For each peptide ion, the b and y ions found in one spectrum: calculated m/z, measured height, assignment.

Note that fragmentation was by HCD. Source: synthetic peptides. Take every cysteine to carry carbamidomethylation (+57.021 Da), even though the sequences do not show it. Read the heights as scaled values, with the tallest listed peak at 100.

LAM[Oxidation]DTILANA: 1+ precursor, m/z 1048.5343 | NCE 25
548.238 39 b5
661.323 100 b6
774.407 62 b7
845.444 63 b8
959.487 35 b9

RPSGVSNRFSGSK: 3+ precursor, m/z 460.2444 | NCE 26
147.113 14 y1
573.294 29 b11^2
611.812 29 y12^2
616.810 100 b12^2

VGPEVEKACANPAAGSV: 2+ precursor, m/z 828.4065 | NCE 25
118.086 3 y1
205.118 12 y2
254.150 1 b3
262.140 6 y3
333.177 16 y4
383.193 18 b4
404.214 2 y5
482.261 20 b5
501.267 100 y6
578.277 26 b11^2
611.304 18 b6
615.310 14 y7
626.803 27 b12^2
662.322 62 b13^2
686.347 4 y8
697.840 61 b14^2
726.351 29 b15^2
739.398 7 b7
750.362 26 y15^2
769.867 29 b16^2
778.872 7 y16^2
810.436 15 b8
846.377 4 y9
917.415 4 y10
970.466 10 b9
1041.503 16 b10
1045.510 7 y11
1155.546 61 b11
1174.552 12 y12
1273.620 4 y13
1323.636 15 b13
1394.673 5 b14
1451.695 1 b15

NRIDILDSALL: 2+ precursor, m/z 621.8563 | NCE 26
132.102 5 y1
245.186 29 y2
363.219 3 b6^2
420.732 4 b7^2
464.248 15 b8^2
499.262 3 b4
499.767 9 b9^2
556.309 3 b10^2
612.346 8 b5
631.366 1 y6
725.430 9 b6
840.457 9 b7
927.489 11 b8
998.527 100 b9
1111.611 14 b10

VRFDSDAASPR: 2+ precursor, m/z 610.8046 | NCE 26
175.119 9 y1
256.177 10 b2
272.172 9 y2
359.204 5 y3
403.245 3 b3
430.241 2 y4
501.278 100 y5
518.272 42 b4
561.270 4 y10^2
616.305 6 y6
703.337 46 y7
720.331 82 b6
791.368 6 b7
818.364 7 y8
862.405 10 b8
949.437 23 b9
965.432 29 y9
1046.490 2 b10

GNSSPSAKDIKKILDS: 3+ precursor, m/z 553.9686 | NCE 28
106.050 4 y1
172.072 27 b2
221.077 5 y2
259.104 7 b3
334.161 2 y3
346.136 2 b4
408.763 35 y7^2
447.245 1 y4
565.843 2 y10^2
575.340 4 y5
609.359 6 y11^2
657.885 100 y12^2
663.872 2 b13^2
701.401 40 y13^2
703.435 4 y6
720.414 4 b14^2
744.917 61 y14^2
777.928 2 b15^2
816.519 1 y7
844.380 7 b9
931.546 2 y8

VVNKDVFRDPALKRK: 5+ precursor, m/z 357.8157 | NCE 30
199.144 4 b2
303.214 2 y2
308.219 4 y5^2
356.745 100 y6^2
410.587 3 y10^3
448.930 4 y11^3
491.628 9 y12^3
492.309 9 y8^2
494.952 35 b13^3
529.642 14 y13^3
565.843 19 y9^2
615.378 33 y10^2
672.891 77 y11^2
712.483 36 y6
736.938 8 y12^2
741.925 12 b13^2

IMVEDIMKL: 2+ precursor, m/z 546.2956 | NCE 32
132.102 15 y1
245.132 59 b2
260.197 39 y2
344.200 5 b3
391.237 24 y3
504.321 8 y4
588.270 30 b5
619.348 21 y5
748.391 37 y6
847.459 100 y7
978.500 50 y8

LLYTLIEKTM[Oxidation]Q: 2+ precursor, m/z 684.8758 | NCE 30
147.076 44 y1
227.175 93 b2
294.112 14 y2
390.239 20 b3
395.159 19 y3
439.736 2 y7^2
491.286 28 b4
523.254 44 y4
571.792 4 y9^2
604.370 14 b5
652.297 79 y5
717.455 3 b6
765.381 100 y6
878.465 54 y7
979.513 54 y8
1142.576 34 y9
1222.675 6 b10
1255.660 5 y10

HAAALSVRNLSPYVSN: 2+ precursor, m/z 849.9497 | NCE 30
133.061 22 y1
209.103 100 b2
220.093 23 y2
280.140 28 b3
319.161 12 y3
351.178 27 b4
464.262 19 b5
517.299 6 b10^2
560.815 33 b11^2
579.277 38 y5
609.341 25 b12^2
666.309 8 y6
690.873 99 b13^2
740.407 71 b14^2
783.923 33 b15^2
1033.590 15 b10
1120.622 64 b11
1235.638 28 y11
1348.722 15 y12
1380.738 15 b13
1419.759 18 y13
1479.807 8 b14
1490.796 41 y14
1561.833 14 y15

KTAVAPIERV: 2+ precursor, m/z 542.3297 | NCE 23
230.150 21 b2
274.187 5 y2
301.187 8 b3
307.187 2 y5^2
400.255 27 b4
403.230 1 y3
471.293 39 b5
478.282 4 y9^2
483.790 7 b9^2
516.314 2 y4
613.367 82 y5
681.429 1 b7
684.404 74 y6
783.472 27 y7
810.472 3 b8
854.509 71 y8
955.557 100 y9

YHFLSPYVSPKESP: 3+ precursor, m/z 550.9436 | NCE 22
116.071 47 y1
203.103 9 y2
279.150 14 y5^2
301.130 13 b2
322.666 30 y6^2
324.661 2 b5^2
372.200 17 y7^2
373.187 40 b6^2
448.198 6 b3
454.719 24 b7^2
460.240 6 y4
502.258 19 y9^2
504.253 44 b8^2
545.774 2 y10^2
547.769 27 b9^2
557.293 70 y5
561.282 6 b4
644.325 100 y6
648.314 29 b5
675.851 2 y12^2
724.864 13 b12^2
743.393 40 y7
745.367 14 b6
768.380 57 b13^2
906.457 5 y8
908.430 60 b7
1007.499 13 b8
1094.531 4 b9

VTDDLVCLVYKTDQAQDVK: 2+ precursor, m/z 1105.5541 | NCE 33
147.113 19 y1
201.123 19 b2
246.181 52 y2
361.208 14 y3
431.177 52 b4
544.261 90 b5
643.330 33 b6
688.362 48 y6
784.393 24 y13^2
803.389 24 y7
833.927 19 y14^2
890.469 14 y15^2
904.437 52 y8
916.444 43 b8
1032.532 52 y9
1195.595 100 y10
1294.664 48 y11
1407.748 24 y12
1567.778 52 y13

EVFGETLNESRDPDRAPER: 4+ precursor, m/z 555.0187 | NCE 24
175.119 2 y1
229.118 11 b2
314.680 2 y5^2
420.720 29 y7^2
481.231 3 y12^3
518.925 9 y13^3
552.608 43 y14^3
595.622 22 y15^3
614.629 100 y16^3
663.652 98 y17^3
664.321 62 y11^2
696.675 2 y18^3